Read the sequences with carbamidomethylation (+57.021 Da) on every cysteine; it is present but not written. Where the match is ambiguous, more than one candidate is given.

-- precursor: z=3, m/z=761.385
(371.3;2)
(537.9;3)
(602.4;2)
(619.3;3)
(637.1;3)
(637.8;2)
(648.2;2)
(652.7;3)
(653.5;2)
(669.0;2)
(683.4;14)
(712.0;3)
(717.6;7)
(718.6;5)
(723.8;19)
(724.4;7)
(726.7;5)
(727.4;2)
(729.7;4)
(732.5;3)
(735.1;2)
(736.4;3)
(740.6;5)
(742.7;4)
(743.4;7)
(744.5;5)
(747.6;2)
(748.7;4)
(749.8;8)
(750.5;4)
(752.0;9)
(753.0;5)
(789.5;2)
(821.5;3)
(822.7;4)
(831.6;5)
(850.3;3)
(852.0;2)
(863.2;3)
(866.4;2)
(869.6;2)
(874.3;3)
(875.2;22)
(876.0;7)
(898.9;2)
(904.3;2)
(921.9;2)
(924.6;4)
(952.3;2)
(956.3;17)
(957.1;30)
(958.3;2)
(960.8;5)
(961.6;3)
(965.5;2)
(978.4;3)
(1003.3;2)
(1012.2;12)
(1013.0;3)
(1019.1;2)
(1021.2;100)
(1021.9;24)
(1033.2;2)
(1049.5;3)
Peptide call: LKEYSEVETEAEWIRPFR - near certain, 99%
Mods: none | Bonds covered: 6 of 17 | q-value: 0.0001
Assigned peaks:
875.2 → y14^2
956.3 → y15^2
1021.2 → y16^2
723.8 → y17^3
371.3 → b3
750.5 → b6
978.4 → b8
1012.2 → y16-H2O^2

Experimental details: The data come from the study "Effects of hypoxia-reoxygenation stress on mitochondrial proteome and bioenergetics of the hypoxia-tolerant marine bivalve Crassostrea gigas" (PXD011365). The sample was obtained from Magallana gigas. Sample conditions: material: gill mitochondria; extract: phosphoprotein-enriched mitochondrial proteins. Digestion of the proteins employed trypsin. Fragments were measured at unit resolution, so match them within 0.5 m/z.